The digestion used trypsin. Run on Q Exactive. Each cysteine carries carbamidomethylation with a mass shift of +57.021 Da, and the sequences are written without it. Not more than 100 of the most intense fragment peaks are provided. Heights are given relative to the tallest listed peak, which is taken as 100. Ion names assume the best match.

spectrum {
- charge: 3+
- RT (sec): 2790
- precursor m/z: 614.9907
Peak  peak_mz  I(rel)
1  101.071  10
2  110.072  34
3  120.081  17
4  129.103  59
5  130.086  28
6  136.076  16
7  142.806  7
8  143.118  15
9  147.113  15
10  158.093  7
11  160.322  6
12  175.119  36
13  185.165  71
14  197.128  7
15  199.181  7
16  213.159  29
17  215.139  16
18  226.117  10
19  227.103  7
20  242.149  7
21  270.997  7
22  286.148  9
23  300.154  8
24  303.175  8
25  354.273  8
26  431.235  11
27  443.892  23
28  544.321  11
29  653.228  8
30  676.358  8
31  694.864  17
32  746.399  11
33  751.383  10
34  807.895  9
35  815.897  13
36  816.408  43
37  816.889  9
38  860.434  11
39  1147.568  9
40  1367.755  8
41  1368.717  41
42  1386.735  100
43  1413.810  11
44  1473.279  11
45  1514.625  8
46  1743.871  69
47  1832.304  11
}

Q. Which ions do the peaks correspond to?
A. {"101.071": "Imm-Q", "158.093": "y1-NH3", "175.119": "y1", "185.165": "a2", "213.159": "b2", "242.149": "internal IQ", "286.148": "y2-NH3", "303.175": "y2", "431.235": "y3", "544.321": "y4", "746.399": "y6", "751.383": "y12^2", "815.897": "y13^2", "860.434": "y7", "1368.717": "y11-H2O", "1386.735": "y11", "1743.871": "y14"}

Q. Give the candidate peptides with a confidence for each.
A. VLEDQREINAMIQQR (99%)

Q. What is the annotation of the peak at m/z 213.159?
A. mz=213.159; ion=b2; description=the first 2 residues (VL), charge 1+

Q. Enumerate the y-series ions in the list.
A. y1, y2, y3, y4, y6, y7, y11, y12, y13 and y14.